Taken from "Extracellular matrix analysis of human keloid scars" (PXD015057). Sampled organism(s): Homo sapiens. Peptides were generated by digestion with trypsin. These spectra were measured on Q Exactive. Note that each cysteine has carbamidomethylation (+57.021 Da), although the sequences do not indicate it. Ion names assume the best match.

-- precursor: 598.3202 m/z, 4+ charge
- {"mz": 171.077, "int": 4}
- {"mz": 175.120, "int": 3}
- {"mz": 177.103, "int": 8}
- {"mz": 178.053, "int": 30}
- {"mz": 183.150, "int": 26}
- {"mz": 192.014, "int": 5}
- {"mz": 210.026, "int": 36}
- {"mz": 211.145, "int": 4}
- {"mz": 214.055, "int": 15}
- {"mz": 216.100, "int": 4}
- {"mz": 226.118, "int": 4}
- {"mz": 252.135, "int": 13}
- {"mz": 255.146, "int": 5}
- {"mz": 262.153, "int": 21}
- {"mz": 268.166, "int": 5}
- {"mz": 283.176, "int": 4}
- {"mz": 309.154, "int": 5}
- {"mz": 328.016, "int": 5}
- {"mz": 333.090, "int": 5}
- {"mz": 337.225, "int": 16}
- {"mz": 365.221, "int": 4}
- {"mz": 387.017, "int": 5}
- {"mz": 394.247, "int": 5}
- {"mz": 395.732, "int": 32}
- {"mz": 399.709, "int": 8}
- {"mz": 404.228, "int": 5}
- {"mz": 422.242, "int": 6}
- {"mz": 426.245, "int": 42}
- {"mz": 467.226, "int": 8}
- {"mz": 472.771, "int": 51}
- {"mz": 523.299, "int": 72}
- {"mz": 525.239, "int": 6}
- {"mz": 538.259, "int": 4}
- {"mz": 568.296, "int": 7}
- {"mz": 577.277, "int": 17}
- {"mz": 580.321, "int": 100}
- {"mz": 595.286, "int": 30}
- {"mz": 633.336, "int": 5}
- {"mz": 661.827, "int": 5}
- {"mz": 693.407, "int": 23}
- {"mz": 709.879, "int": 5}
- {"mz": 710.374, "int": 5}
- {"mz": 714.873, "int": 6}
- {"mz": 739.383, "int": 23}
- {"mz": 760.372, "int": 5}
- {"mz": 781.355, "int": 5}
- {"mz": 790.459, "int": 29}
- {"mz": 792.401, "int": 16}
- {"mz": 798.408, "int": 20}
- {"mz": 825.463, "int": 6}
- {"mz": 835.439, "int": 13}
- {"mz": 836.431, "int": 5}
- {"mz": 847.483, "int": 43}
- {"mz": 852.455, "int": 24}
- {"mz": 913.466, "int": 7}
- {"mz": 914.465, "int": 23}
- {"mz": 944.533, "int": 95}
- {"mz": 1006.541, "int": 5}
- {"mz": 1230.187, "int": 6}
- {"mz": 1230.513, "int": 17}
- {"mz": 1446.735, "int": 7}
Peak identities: 175.120 -> y1 +R, 426.245 -> y4 +PGP, 523.299 -> y5 +P, 262.153 -> y5²⁺, 580.321 -> y6 +G, 693.407 -> y7 +I, 790.459 -> y8 +P, 395.732 -> y8²⁺, 847.483 -> y9 +G, 944.533 -> y10 +P, 472.771 -> y10²⁺, 252.135 -> b3 +GPP, 309.154 -> b4 +G, 467.226 -> b6 +SA, 595.286 -> b8 +GA, 1446.735 -> b17, 255.146 -> y2-NH3, 577.277 -> b8-H2O, 714.873 -> b17-H2O²⁺, 792.401 -> b19-NH3²⁺, 183.150 -> int LP-CO, 211.145 -> int LP, 216.100 -> int GSA, 226.118 -> int GAP, 268.166 -> int GLP, 283.176 -> int PGK, 365.221 -> int LPGP, 422.242 -> int PGPIG
Likeliest peptide: GPPGSAGAPGKDGLNGLPGPIGPPGPR [good]
Molecular formula: C105H168N32O32; Monoisotopic mass: 2389.2502 Da; Explained intensity: 67%; Cleavages seen: 12 of 26; Protein match: Collagen alpha-1(I) chain (COL1A1, P02452); Precursor neutral mass: 2389.252 Da; Residues the ladder does not order: G1-P3, S5-A6, G7-A8, P9-L17, P24-P26